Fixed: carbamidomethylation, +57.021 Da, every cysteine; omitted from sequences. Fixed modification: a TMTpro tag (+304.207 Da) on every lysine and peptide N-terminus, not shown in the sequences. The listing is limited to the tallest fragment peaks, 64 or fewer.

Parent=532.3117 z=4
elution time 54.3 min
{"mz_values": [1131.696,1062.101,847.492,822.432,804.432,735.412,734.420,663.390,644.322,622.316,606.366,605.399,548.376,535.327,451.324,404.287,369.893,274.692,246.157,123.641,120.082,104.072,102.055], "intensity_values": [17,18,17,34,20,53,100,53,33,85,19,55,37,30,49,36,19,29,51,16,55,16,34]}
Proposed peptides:
#1 VMAGALEGDLFIGPK - 50%
#2 VMAGALEGDIFIGPK - 50%
The I/L forms fit the peaks equally well.
Measured neutral mass: 2125.218 Da
Labelled peaks (first sequence):
ion	m/z
imm. E	102.055
imm. F	120.082
y2(2+)	274.692
b1	404.287
y1	451.324
b2	535.327
y2	548.376
y3	605.399
b3	606.366
b4	663.390
b5	734.420

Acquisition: This one is from Mus musculus. The sample: material: medial prefrontal cortex. The proteins underwent trypsin digestion. The instrument in this experiment was Orbitrap Fusion Lumos.